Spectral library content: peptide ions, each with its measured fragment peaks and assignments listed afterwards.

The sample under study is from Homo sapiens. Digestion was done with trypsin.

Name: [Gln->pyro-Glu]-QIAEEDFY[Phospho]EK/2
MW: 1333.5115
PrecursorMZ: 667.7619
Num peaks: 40
296.200 42
312.111 46
330.127 45
330.136 68
338.101 45
382.137 39 y5-H2O^2+
391.104 47 int FY[Phospho]
399.007 40
416.258 89
428.147 46
445.157 48 int AEED
446.662 39 y6-H2O^2+
493.169 48
503.174 49
508.140 42
509.924 56
519.185 216 y3
537.698 44
544.275 51
546.699 129 y8-H2O^2+
552.736 46
555.697 50
555.709 69 y8^2+
556.206 161
561.269 55
561.791 48
610.303 58
619.268 61
635.789 48
658.803 44
678.375 46
781.282 999 y5
874.332 46
892.312 117 y6-H2O
892.373 40
893.269 59
910.323 787 y6
910.364 57
1039.374 103 y7
1110.415 69 y8
Conf.: 0.99

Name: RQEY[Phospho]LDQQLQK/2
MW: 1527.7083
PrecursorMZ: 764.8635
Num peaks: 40
242.162 590
243.130 459
470.231 439
482.698 421
512.286 504
516.312 302 y4
571.235 504 b8^2+
577.750 489
612.964 157
614.305 551
644.369 314 y5
683.291 634 b10-NH3^2+
707.866 546
715.864 448 precursor-H3PO4^2+
721.714 302
725.381 569
729.855 679
748.865 572
756.330 329
756.365 466
759.393 234 y6
760.408 329
766.951 237
775.212 145
885.358 433 b6
919.429 172
1014.426 314
1015.650 154
1101.419 276
1117.536 320
1141.466 999 b8
1142.488 207
1152.769 216
1155.540 178
1244.560 222 y9
1255.545 388
1255.559 353
1288.412 178
1372.772 317
1382.660 302
Conf.: 0.99